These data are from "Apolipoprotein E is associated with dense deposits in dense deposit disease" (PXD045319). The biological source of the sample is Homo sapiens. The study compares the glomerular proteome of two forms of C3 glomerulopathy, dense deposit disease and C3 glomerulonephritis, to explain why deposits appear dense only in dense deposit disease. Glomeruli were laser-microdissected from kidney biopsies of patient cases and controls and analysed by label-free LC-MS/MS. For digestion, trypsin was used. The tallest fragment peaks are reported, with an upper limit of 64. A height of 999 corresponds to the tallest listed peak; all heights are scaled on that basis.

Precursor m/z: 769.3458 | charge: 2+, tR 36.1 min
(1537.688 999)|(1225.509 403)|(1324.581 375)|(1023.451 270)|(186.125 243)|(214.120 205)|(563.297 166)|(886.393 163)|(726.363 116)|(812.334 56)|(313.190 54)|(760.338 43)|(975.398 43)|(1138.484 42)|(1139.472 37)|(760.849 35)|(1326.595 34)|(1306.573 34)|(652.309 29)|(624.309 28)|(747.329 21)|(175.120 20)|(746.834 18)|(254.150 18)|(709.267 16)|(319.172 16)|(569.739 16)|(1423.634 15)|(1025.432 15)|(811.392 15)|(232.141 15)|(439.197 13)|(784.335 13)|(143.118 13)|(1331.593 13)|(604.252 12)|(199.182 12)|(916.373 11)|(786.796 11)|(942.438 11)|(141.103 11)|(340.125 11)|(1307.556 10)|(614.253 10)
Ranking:
1) [+57.0215]-GVVSDHC[+57.0215]YPFSGR: 80%
Ion assignments: 175.120: y1; 232.141: y2; 319.172: y3; 563.297: y5; 726.363: y6; 886.393: y7; 1023.451: y8; 1138.484: y9; 569.739: y9^2; 1225.509: y10; 1324.581: y11; 1423.634: y12; 214.120: b2; 313.190: b3; 652.309: b6; 812.334: b7; 975.398: b8; 1306.573: b11; 604.252: y10-18^2; 1307.556: y11-17; 186.125: a2; 624.309: a6; 760.338: p-18^2; 1537.688: p; 340.125: internal SDH; 439.197: internal VSDH